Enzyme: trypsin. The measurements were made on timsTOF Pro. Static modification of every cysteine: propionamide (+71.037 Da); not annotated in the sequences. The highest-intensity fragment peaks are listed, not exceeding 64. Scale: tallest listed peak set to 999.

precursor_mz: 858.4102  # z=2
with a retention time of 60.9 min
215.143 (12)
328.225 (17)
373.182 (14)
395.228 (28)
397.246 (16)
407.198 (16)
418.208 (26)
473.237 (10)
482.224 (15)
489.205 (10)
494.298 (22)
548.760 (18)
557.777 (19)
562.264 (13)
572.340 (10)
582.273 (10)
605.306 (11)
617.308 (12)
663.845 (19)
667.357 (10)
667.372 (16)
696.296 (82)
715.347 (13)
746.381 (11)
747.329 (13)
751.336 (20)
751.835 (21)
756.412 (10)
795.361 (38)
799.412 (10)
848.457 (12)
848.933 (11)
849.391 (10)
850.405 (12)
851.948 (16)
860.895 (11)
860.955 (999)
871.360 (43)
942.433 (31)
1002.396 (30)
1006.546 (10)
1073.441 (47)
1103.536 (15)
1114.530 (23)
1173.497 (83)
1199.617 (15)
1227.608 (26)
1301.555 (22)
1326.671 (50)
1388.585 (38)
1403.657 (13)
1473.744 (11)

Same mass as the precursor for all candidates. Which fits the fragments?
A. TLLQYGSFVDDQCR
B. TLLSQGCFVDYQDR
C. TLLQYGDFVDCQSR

Final answer: B, TLLSQGCFVDYQDR. How many b and y ions match? 4 for A, 10 for B and 4 for C.

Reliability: confident
Explained peaks: 215.143 b2, 328.225 b3, 397.246 b4-H2O, 418.208 y3, 696.296 y5, 751.336 y12++, 751.835 y12++ 13C, 795.361 y6, 849.391 precursor-H2O++, 942.433 y7, 1173.497 y9, 1301.555 y10, 1388.585 y11